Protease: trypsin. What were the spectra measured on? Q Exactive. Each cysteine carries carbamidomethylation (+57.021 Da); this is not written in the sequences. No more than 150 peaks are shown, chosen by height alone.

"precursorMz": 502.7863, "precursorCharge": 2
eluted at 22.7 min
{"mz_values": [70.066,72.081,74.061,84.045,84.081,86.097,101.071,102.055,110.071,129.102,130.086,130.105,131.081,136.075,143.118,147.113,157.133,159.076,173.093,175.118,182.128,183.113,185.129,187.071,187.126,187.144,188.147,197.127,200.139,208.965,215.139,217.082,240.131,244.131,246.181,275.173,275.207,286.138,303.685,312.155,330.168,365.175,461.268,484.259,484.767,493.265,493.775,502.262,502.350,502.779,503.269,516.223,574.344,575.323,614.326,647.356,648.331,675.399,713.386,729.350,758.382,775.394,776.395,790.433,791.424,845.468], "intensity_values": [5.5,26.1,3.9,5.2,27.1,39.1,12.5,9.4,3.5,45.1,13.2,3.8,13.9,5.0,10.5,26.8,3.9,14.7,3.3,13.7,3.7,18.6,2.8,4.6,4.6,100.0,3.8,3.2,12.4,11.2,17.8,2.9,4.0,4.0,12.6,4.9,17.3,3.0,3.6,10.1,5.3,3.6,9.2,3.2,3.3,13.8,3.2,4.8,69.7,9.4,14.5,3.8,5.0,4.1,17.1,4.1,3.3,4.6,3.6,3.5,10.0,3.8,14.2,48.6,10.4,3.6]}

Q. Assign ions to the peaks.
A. 147.113 = y(1)+ +K, 275.207 = y(2)+ +K, 461.268 = y(4)+ +AD, 574.344 = y(5)+ +I, 675.399 = y(6)+ +T, 790.433 = y(7)+ +D, 215.139 = b(2)+ +TI, 330.168 = b(3)+ +D, 129.102 = y(1)-H2O+, 130.086 = y(1)-NH3+, 197.127 = b(2)-H2O+, 312.155 = b(3)-H2O+, 74.061 = a(1)+, 187.144 = a(2)+, 493.775 = parent-H2O++, 157.133 = IA-CO internal, 159.076 = AD-CO internal, 185.129 = IA internal, 187.071 = AD internal, 217.082 = DT internal, 244.131 = DK internal, 84.081 = imm K-NH3, 86.097 = imm L/I, 130.105 = y(1)-H2O+ 13C, 188.147 = a(2)+ 13C

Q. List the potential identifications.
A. TIDTIADKK
Posterior probability: 0.99
Other possibilities: none close